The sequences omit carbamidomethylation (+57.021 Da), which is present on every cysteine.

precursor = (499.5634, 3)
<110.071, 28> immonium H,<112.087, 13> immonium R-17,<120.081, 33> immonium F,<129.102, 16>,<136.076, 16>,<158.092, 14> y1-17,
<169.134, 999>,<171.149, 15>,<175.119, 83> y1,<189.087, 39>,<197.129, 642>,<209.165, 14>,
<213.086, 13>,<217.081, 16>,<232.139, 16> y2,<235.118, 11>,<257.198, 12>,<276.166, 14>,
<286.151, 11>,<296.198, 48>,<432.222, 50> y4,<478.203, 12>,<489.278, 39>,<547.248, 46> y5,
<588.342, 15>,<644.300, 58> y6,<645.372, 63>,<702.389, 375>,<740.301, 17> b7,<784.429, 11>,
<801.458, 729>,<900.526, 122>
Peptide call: FDPHGDAIPDAEGR
Confidence: 0.90
Molecular formula: C64H93N19O23
Precursor mass error: -0.5 ppm
Matched intensity: 10%
Bond coverage: 6 of 13
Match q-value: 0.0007
Neutral mass: 1495.668 Da

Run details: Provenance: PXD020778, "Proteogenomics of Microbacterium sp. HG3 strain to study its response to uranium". The biological source of the sample is Microbacterium sp. Proteolytic enzyme: trypsin. For these measurements the instrument was Q Exactive HF.